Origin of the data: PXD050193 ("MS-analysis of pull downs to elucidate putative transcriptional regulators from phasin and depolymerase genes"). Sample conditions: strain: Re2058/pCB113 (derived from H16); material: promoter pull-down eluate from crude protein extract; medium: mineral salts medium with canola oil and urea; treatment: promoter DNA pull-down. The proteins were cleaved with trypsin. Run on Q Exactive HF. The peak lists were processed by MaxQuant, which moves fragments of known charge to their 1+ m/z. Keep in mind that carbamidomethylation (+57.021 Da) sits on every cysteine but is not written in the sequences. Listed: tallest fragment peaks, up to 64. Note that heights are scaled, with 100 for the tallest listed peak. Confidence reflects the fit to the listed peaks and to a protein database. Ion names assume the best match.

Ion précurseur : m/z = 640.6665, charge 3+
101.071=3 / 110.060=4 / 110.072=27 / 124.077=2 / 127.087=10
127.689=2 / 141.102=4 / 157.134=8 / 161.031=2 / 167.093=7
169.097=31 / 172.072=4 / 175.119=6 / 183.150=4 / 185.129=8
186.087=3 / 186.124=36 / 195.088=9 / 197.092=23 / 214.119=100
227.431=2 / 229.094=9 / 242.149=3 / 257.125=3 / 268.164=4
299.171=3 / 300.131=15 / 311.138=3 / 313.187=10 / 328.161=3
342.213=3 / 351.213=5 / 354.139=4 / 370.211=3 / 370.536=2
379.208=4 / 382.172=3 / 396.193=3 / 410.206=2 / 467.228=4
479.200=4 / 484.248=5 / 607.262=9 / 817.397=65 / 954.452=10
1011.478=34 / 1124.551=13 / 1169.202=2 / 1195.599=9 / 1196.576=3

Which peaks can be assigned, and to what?
214.119 b2, 817.397 y8, 186.124 a2, 1011.478 y10, 110.072 imm. H, 197.092 b2-NH3, 300.131 internal NGGA, 1124.551 y11, 954.452 y9, 313.187 b3, 229.094 internal NGG, 607.262 y6, 195.088 internal GH, 1195.599 y12, 157.134 internal AI-CO, 185.129 internal AI, 167.093 internal GH-CO, 175.119 y1, 484.248 b5, 172.072 internal NG, 268.164 internal PIG, 479.200 y4, 467.228 b5-NH3, 379.208 internal AIGH, 242.149 internal GAI, 186.087 internal GGA, 299.171 internal GGAI, 328.161 internal NVN, 410.206 b4-NH3

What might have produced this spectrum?
VNVNGGAIAIGHPIGASGCR (almost certain)

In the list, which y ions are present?
y1, y4, y6, y8, y9, y10, y11 and y12.

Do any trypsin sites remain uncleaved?
No missed cleavages.

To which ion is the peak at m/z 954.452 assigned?
m/z 954.452 is labelled y9, which refers to the last 9 residues (HPIGASGCR), charge 1+.

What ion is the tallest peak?
Peak at m/z 214.119, assigned b2: the first 2 residues (VN), charge 1+.